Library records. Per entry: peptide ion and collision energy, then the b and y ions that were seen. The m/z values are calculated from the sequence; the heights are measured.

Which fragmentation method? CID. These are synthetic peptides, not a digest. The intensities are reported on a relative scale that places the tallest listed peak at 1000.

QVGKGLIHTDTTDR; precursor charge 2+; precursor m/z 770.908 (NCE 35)
1. 228.134 (18) [b2]
2. 285.156 (58) [b3]
3. 290.146 (21) [y2]
4. 391.194 (85) [y3]
5. 413.251 (132) [b4]
6. 417.253 (36) [b8++]
7. 467.777 (48) [b9++]
8. 470.272 (61) [b5]
9. 492.241 (927) [y4]
10. 525.291 (51) [b10++]
11. 536.275 (41) [y9++]
12. 564.786 (195) [y10++]
13. 575.814 (78) [b11++]
14. 583.356 (126) [b6]
15. 607.268 (357) [y5]
16. 626.338 (31) [b12++]
17. 628.833 (106) [y11++]
18. 657.344 (882) [y12++]
19. 683.852 (95) [b13++]
20. 696.440 (311) [b7]
21. 706.878 (666) [y13++]
22. 708.316 (604) [y6]
23. 833.499 (93) [b8]
24. 845.375 (1000) [y7]
25. 934.547 (64) [b9]
26. 958.459 (626) [y8]
27. 1049.574 (287) [b10]
28. 1071.543 (166) [y9]
29. 1128.564 (875) [y10]
30. 1150.621 (232) [b11]
31. 1256.659 (15) [y11]
32. 1313.681 (216) [y12]
33. 1366.696 (271) [b13]
34. 1412.749 (26) [y13]

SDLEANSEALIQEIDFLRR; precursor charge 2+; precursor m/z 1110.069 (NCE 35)
1. 316.150 (3) [b3]
2. 331.220 (8) [y2]
3. 444.304 (11) [y3]
4. 445.193 (16) [b4]
5. 516.230 (22) [b5]
6. 591.373 (862) [y4]
7. 595.338 (19) [y9++]
8. 630.273 (26) [b6]
9. 651.880 (28) [y10++]
10. 687.399 (307) [y11++]
11. 706.399 (47) [y5]
12. 717.305 (22) [b7]
13. 795.436 (119) [y13++]
14. 819.484 (123) [y6]
15. 846.348 (39) [b8]
16. 852.457 (63) [y14++]
17. 887.976 (1000) [y15++]
18. 917.385 (64) [b9]
19. 948.526 (36) [y7]
20. 1030.469 (117) [b10]
21. 1066.553 (49) [y18++]
22. 1076.585 (73) [y8]
23. 1143.553 (132) [b11]
24. 1189.669 (41) [y9]
25. 1271.611 (44) [b12]
26. 1302.753 (33) [y10]
27. 1373.790 (81) [y11]
28. 1400.654 (69) [b13]
29. 1502.833 (11) [y12]
30. 1513.738 (35) [b14]
31. 1589.865 (15) [y13]
32. 1628.765 (165) [b15]
33. 1703.907 (9) [y14]
34. 1774.945 (6) [y15]
35. 1775.833 (8) [b16]
36. 1888.917 (7) [b17]

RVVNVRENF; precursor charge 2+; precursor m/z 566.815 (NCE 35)
1. 166.086 (49) [y1]
2. 235.148 (37) [b4++]
3. 256.177 (95) [b2]
4. 280.129 (86) [y2]
5. 283.140 (3) [y4++]
6. 284.682 (5) [b5++]
7. 332.674 (28) [y5++]
8. 355.245 (452) [b3]
9. 362.732 (1000) [b6++]
10. 389.696 (16) [y6++]
11. 409.172 (22) [y3]
12. 439.230 (19) [y7++]
13. 469.288 (642) [b4]
14. 488.764 (15) [y8++]
15. 565.273 (1) [y4]
16. 568.357 (339) [b5]
17. 664.341 (210) [y5]
18. 724.458 (54) [b6]
19. 778.384 (277) [y6]
20. 853.500 (36) [b7]
21. 877.453 (704) [y7]
22. 967.543 (10) [b8]
23. 976.521 (741) [y8]

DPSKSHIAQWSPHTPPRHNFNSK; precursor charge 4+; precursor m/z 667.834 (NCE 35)
1. 213.087 (20) [b2]
2. 218.106 (4) [b6+++]
3. 234.145 (17) [y2]
4. 248.132 (16) [y4++]
5. 249.458 (9) [y6+++]
6. 255.801 (6) [b7+++]
7. 258.127 (8) [b5++]
8. 279.480 (5) [b8+++]
9. 300.119 (41) [b3]
10. 301.491 (8) [y7+++]
11. 305.153 (6) [y5++]
12. 322.166 (11) [b9+++]
13. 326.656 (5) [b6++]
14. 348.188 (17) [y3]
15. 366.193 (16) [y9+++]
16. 373.683 (11) [y6++]
17. 383.198 (41) [b7++]
18. 384.193 (7) [b10+++]
19. 399.876 (23) [y10+++]
20. 413.204 (10) [b11+++]
21. 418.717 (44) [b8++]
22. 428.214 (39) [b4]
23. 445.554 (49) [b12+++]
24. 445.562 (49) [y11+++]
25. 477.913 (183) [y12+++]
26. 482.746 (87) [b9++]
27. 491.241 (15) [b13+++]
28. 495.256 (37) [y4]
29. 500.260 (29) [y8++]
30. 506.924 (37) [y13+++]
31. 515.246 (26) [b5]
32. 548.786 (201) [y9++]
33. 557.274 (33) [b15+++]
34. 568.950 (64) [y14+++]
35. 575.786 (73) [b10++]
36. 599.310 (73) [y10++]
37. 609.299 (81) [y5]
38. 611.636 (135) [y15+++]
39. 619.302 (234) [b11++]
40. 635.315 (1000) [y16+++]
41. 652.305 (143) [b6]
42. 673.010 (17) [y17+++]
43. 687.345 (28) [b18+++]
44. 716.366 (794) [y12++]
45. 718.696 (140) [y18+++]
46. 725.359 (28) [b19+++]
47. 736.357 (71) [b13++]
48. 746.358 (44) [y6]
49. 747.707 (323) [y19+++]
50. 759.882 (405) [y13++]
51. 765.389 (74) [b7]
52. 774.382 (35) [b20+++]
53. 786.881 (65) [b14++]
54. 790.405 (172) [y20+++]
55. 812.397 (35) [b21+++]
56. 819.416 (187) [y21+++]
57. 835.408 (141) [b15++]
58. 836.426 (92) [b8]
59. 841.407 (141) [b22+++]
60. 852.921 (430) [y14++]
61. 883.934 (86) [b16++]
62. 902.459 (52) [y7]
63. 916.951 (166) [y15++]
64. 952.469 (261) [y16++]
65. 964.485 (41) [b9]
66. 999.512 (23) [y8]
67. 1009.011 (64) [y17++]
68. 1030.514 (6) [b18++]
69. 1077.541 (12) [y18++]
70. 1087.536 (14) [b19++]
71. 1096.565 (80) [y9]
72. 1121.057 (14) [y19++]
73. 1150.564 (16) [b10]
74. 1185.104 (1) [y20++]
75. 1197.612 (19) [y10]
76. 1228.620 (1) [y21++]
77. 1237.596 (25) [b11]
78. 1334.649 (1) [b12]
79. 1334.671 (1) [y11]
80. 1431.724 (2) [y12]
81. 1518.756 (1) [y13]

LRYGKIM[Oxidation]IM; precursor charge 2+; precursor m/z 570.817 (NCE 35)
1. 245.642 (1) [b4++]
2. 263.142 (74) [y2]
3. 270.192 (134) [b2]
4. 326.182 (6) [y5++]
5. 366.232 (47) [b6++]
6. 410.178 (75) [y3]
7. 433.256 (41) [b3]
8. 436.224 (32) [y7++]
9. 439.749 (276) [b7++]
10. 490.277 (47) [b4]
11. 496.292 (1000) [b8++]
12. 514.275 (53) [y8++]
13. 523.262 (53) [y4]
14. 618.372 (175) [b5]
15. 651.357 (9) [y5]
16. 708.378 (25) [y6]
17. 731.456 (266) [b6]
18. 871.442 (162) [y7]
19. 878.492 (203) [b7]
20. 991.576 (18) [b8]
21. 1027.543 (5) [y8]

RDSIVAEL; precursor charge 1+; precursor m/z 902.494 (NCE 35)
1. 272.135 (102) [b2]
2. 332.182 (2) [y3]
3. 359.167 (24) [b3]
4. 431.250 (5) [y4]
5. 472.251 (48) [b4]
6. 544.334 (5) [y5]
7. 571.320 (104) [b5]
8. 631.366 (2) [y6]
9. 642.357 (209) [b6]
10. 746.393 (6) [y7]
11. 771.400 (1000) [b7]